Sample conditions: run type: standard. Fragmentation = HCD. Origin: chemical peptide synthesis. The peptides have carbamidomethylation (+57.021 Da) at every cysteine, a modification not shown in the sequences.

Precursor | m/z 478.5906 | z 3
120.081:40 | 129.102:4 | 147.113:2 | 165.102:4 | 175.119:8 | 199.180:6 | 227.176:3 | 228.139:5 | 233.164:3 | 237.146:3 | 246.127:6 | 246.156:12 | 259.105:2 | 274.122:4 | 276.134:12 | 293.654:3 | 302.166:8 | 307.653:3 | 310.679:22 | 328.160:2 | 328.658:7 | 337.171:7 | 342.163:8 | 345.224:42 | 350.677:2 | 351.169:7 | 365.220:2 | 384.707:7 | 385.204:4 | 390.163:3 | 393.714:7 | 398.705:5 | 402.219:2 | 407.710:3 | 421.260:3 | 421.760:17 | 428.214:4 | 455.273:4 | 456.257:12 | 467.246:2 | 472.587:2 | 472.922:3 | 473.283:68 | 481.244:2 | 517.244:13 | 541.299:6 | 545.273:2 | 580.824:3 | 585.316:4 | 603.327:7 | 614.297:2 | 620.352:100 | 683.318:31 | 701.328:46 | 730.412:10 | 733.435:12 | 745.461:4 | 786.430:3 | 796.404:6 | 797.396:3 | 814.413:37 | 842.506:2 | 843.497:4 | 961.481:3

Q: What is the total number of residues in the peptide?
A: The peptide has 12 residues.

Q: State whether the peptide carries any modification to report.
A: No modifications to list.

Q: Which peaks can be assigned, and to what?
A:
* 620.352 = y5
* 473.283 = y4
* 701.328 = b6
* 345.224 = y3
* 120.081 = immonium F
* 814.413 = b7
* 683.318 = b6-18
* 310.679 = y5^2+
* 517.244 = b4
* 276.134 = int FQ
* 733.435 = y6
* 246.156 = y2
* 456.257 = y4-17
* 175.119 = y1
* 342.163 = b6-18^2+
* 302.166 = y5-17^2+
* 351.169 = b6^2+
* 603.327 = y5-17
* 246.127 = a2
* 796.404 = b7-18
* 398.705 = b7-18^2+
* 428.214 = int KDPS
* 455.273 = y4-18
* 274.122 = b2
* 961.481 = b8
* 407.710 = b7^2+
* 472.922 = precursor-18^3+ isotope
* 237.146 = y4^2+
* 580.824 = y10^2+
* 307.653 = b5^2+
* 481.244 = b8^2+
* 402.219 = b3
* 545.273 = b9^2+
* 614.297 = b5
* 472.587 = precursor-18^3+

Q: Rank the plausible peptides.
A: CLKDPSIFQVAR - 99%

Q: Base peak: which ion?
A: The ion at m/z 620.352 is y5, corresponding to the last 5 residues (FQVAR), charge 1+.

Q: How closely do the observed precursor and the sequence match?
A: The mass error is +0.2 ppm, as the calculated m/z is 478.5905.

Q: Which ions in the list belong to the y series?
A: y1, y2, y3, y4, y5, y6 and y10.